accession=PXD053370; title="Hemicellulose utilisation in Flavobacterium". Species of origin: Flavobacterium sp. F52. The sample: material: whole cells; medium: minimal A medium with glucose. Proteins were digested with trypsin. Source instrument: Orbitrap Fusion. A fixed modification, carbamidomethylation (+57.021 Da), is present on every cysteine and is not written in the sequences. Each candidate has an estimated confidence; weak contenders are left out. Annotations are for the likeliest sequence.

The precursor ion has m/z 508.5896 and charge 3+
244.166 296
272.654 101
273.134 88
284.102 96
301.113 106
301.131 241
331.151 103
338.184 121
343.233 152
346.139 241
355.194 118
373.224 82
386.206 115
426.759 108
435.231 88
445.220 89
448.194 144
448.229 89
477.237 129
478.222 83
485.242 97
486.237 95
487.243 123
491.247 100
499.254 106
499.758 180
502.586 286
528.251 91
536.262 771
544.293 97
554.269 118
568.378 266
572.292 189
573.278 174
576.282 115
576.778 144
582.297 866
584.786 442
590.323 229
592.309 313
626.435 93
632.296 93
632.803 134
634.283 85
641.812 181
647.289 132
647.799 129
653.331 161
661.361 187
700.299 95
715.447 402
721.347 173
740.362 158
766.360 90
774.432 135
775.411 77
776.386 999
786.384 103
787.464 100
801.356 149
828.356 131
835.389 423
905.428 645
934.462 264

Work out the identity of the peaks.
y9++ 536.262
y10++ 584.786
y7 835.389
y5 592.309
y2 244.166
precursor-H2O+++ 502.586
y8 934.462
b5-H2O 572.292
y11++ 641.812
b5-NH3 573.278
y6 721.347
b10++ 576.778
y11-H2O++ 632.803
b3-H2O 338.184
y3-NH3 355.194
y10-NH3++ 576.282
internal NEG 301.113
b7-NH3 786.384
b9-H2O++ 486.237
b11-NH3++ 632.296
internal NPHV 448.229
b4-H2O 435.231

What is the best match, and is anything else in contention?
* QINPHVNEGYQPK, probability 99%

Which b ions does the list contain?
b10.

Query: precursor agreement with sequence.
The theoretical m/z is 508.5916, which gives an error of -3.8 ppm.